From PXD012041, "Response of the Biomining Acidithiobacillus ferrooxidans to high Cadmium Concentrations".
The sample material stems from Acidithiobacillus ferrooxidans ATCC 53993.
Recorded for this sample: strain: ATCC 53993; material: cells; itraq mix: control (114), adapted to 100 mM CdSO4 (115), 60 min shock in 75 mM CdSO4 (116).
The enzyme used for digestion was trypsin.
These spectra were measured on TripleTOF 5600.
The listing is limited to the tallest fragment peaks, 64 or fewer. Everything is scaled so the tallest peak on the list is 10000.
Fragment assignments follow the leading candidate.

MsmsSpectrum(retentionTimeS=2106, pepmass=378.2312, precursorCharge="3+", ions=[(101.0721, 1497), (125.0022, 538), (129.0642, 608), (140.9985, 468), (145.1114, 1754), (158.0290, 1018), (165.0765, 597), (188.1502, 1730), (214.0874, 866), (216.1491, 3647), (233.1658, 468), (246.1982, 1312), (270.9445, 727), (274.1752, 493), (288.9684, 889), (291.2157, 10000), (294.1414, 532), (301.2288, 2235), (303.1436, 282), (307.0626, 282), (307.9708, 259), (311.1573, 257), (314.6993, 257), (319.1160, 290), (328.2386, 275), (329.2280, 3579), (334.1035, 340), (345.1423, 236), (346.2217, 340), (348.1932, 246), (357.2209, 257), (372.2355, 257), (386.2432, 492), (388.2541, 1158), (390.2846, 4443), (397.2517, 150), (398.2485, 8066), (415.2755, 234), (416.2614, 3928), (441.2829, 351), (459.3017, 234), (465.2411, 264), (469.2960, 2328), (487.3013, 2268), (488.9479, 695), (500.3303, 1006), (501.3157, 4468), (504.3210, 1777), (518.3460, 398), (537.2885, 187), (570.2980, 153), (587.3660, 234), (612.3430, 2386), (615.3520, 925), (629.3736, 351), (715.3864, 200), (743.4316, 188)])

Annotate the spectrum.
291.2157	y1
390.2846	y2
518.3460	y3
216.1491	b1
329.2280	b2
416.2614	b3
487.3013	b4
615.3520	b5
743.4316	b6
500.3303	y3-18
501.3157	y3-17
629.3736	y4-17
398.2485	b3-18
469.2960	b4-18
188.1502	a1
587.3660	a5
372.2355	precursor-18(3+)
101.0721	imm. Q
145.1114	intact tag

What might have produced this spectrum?
[+144.1021]-AISAQQVK[+144.1021]
Reliability: 99%

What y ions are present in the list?
y1, y2 and y3.